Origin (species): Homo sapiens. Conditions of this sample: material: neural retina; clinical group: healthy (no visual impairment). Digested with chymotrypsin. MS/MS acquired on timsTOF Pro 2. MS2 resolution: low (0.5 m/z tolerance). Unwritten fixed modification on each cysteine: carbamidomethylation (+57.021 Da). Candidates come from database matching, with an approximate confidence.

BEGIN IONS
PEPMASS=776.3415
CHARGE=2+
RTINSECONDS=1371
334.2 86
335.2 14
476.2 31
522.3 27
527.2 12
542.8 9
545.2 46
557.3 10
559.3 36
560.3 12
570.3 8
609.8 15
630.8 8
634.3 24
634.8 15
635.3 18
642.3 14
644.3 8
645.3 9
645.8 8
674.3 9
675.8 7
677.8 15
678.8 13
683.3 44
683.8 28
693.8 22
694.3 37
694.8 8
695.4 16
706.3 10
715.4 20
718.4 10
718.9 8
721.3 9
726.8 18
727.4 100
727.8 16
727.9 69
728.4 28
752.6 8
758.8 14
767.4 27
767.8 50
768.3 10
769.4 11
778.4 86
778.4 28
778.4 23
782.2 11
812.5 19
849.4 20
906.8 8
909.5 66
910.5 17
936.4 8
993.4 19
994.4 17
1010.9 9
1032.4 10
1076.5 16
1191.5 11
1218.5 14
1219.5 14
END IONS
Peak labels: 334.2 y3 +PAF | 559.3 y5 +PQ | 715.4 y6 +R | 812.5 y7 +P | 909.5 y8 +P | 1076.5 y9 +S[+79.9663] | 1191.5 y10 +D | 683.3 y12(2+) +SS | 726.8 y13(2+) +S | 476.2 b5 | 993.4 b9 | 1218.5 b11 +PQ | 630.8 y11-18(2+) | 545.2 b6-98 | 642.3 b7-98 | 727.4 precursor-98(2+) | 767.4 precursor-18(2+) | 560.3 y5 13C | 910.5 y8 13C
ID: VSSSDS[+79.9663]PPRPQPAF
Probability correct: 0.99
Mods: phosphorylation on S6
Molecular formula: C64H99N18O25P
Theoretical neutral mass: 1550.6766 Da
Intensity explained: 43%
Backbone bonds with an ion: 9 of 13
Source protein: Reticulon-4 (RTN4, Q9NQC3)
Location: 10-23
Organism: Homo sapiens
Residues the ladder does not order: P10-Q11, P12-F14